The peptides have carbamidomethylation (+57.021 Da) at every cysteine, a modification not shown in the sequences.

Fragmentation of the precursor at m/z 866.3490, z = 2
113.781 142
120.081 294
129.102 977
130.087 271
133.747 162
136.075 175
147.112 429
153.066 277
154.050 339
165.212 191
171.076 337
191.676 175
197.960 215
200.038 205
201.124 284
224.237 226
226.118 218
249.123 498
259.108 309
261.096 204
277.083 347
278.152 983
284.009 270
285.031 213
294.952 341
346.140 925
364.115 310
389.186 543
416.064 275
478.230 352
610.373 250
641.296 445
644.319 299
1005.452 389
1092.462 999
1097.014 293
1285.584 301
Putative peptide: EFSM(+15.99)ESSNYYAEMK (high)
Modifications: oxidation on M4 | Calculated mass: 1730.6804 Da | Precursor error: +1.8 ppm | Bond coverage: 5 of 13 | Source protein: 5-hydroxytryptamine receptor 3A (HTR3A, P46098) | Position in protein: 220-233 | Measured neutral mass: 1730.683 Da | Residues whose order the peaks leave open: E1-E5, S6-Y9, A11-E12
Peaks accounted for:
- y1, 147.112
- y2, 278.152
- y4, 478.230
- y5, 641.296
- y9, 1092.462
- y1-H2O, 129.102
- y1-NH3, 130.087
- y3-H2O, 389.186
- b2-H2O, 259.108
- b3-H2O, 346.140
- a2, 249.123
- int M(+15.99)E, 277.083
- int SM(+15.99)E, 364.115
- immonium F, 120.081
- immonium Y, 136.075

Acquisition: Organism: Homo sapiens. Cleavage enzyme: trypsin. Fragmentation type: HCD.